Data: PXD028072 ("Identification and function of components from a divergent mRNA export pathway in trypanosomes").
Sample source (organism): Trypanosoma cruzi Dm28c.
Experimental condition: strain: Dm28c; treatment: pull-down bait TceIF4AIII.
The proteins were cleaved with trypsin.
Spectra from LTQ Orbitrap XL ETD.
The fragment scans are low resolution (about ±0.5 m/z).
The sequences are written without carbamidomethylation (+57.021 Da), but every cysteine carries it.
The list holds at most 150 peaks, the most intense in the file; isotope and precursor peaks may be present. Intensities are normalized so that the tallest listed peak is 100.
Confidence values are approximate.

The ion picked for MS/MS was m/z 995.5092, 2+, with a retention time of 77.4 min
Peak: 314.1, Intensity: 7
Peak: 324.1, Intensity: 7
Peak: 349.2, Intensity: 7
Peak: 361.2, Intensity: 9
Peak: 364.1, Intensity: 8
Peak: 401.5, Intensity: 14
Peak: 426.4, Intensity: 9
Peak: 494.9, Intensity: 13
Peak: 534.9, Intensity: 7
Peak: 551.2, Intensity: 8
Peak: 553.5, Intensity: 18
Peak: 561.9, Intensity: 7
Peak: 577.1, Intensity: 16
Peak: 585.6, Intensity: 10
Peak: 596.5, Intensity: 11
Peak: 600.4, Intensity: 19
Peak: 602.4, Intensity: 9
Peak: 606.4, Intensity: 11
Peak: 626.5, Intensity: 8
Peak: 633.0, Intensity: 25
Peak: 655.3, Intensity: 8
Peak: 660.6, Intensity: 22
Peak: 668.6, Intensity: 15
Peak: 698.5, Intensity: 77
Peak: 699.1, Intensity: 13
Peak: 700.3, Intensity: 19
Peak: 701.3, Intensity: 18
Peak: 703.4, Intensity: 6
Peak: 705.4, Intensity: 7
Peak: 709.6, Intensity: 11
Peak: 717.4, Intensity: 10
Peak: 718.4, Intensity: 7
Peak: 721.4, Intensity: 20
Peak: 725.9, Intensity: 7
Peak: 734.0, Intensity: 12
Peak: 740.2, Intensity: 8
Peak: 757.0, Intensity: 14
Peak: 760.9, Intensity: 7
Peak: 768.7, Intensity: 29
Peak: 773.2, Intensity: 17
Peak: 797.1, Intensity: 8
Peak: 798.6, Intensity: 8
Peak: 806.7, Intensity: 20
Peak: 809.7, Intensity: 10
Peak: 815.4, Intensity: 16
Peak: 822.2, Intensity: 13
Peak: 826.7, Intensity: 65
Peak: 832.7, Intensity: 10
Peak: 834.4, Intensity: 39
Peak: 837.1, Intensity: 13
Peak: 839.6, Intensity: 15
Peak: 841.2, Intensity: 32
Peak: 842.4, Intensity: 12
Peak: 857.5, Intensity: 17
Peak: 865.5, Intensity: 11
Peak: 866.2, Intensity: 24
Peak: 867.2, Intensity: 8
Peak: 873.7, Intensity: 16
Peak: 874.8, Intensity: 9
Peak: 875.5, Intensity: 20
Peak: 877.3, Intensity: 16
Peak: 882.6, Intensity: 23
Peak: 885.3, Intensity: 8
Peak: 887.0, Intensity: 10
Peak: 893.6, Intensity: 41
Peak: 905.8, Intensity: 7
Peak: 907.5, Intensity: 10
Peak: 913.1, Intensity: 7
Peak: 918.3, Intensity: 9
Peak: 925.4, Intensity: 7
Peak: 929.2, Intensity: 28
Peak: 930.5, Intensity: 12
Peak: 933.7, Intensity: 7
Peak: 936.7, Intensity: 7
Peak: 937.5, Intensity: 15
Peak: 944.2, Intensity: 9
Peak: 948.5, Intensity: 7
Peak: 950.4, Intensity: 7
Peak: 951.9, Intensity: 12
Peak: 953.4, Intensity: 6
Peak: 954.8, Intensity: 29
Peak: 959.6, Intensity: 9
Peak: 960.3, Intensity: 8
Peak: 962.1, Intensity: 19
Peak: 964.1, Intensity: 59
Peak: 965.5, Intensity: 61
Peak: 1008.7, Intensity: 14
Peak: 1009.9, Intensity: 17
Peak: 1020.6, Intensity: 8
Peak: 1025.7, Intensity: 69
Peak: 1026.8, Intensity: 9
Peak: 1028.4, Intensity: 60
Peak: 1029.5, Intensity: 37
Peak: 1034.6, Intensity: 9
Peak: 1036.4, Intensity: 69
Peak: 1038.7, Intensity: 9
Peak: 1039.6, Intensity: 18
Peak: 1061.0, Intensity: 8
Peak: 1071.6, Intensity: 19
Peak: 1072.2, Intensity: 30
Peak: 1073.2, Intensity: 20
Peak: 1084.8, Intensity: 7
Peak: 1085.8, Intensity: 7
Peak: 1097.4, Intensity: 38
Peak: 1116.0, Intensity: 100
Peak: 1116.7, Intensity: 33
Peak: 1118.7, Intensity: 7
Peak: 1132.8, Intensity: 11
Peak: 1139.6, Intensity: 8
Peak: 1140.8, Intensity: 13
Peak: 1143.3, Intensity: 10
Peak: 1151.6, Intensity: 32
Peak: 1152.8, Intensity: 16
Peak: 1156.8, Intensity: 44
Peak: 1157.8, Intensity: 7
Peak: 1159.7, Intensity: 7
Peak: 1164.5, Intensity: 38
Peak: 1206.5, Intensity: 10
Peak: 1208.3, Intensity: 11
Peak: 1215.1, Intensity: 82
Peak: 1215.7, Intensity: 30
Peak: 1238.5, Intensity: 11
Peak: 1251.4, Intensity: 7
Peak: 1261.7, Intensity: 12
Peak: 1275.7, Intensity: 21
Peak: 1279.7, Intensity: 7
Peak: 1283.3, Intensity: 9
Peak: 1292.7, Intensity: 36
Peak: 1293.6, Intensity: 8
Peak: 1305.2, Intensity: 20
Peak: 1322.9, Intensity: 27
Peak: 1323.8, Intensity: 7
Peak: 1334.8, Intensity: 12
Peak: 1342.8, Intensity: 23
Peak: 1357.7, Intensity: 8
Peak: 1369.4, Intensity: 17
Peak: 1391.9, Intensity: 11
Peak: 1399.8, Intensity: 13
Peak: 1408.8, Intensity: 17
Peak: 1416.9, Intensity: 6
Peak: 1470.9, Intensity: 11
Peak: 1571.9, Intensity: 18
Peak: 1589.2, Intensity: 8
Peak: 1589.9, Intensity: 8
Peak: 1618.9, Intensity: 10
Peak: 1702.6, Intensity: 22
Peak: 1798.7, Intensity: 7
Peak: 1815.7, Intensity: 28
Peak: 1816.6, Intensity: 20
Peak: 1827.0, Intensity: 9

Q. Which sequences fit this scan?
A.
1. [-17.0265]-QGLEYM[+15.9949]LMAQQPSLLLR, confident

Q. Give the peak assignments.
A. y3 (401.5) | y6 (698.5) | b6-18 (703.4) | b6 (721.4) | y7 (826.7) | b7 (834.4) | y8-18 (936.7) | b8-17 (948.5) | y8 (954.8) | b8 (965.5) | y9-17 (1008.7) | y9 (1025.7) | y9+i (1026.8) | b9 (1036.4) | y10-17 (1139.6) | y10 (1156.8) | y10+i (1157.8) | b10 (1164.5) | b11-17 (1275.7) | b11 (1292.7) | b11+i (1293.6) | y12-17 (1399.8) | y12 (1416.9) | b14-18 (1571.9) | b14 (1589.9)

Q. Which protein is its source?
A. Immunodominant antigen (TCDM_05424, V5AYZ2), residues 795 to 811.

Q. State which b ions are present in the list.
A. b6, b7, b8, b9, b10, b11 and b14.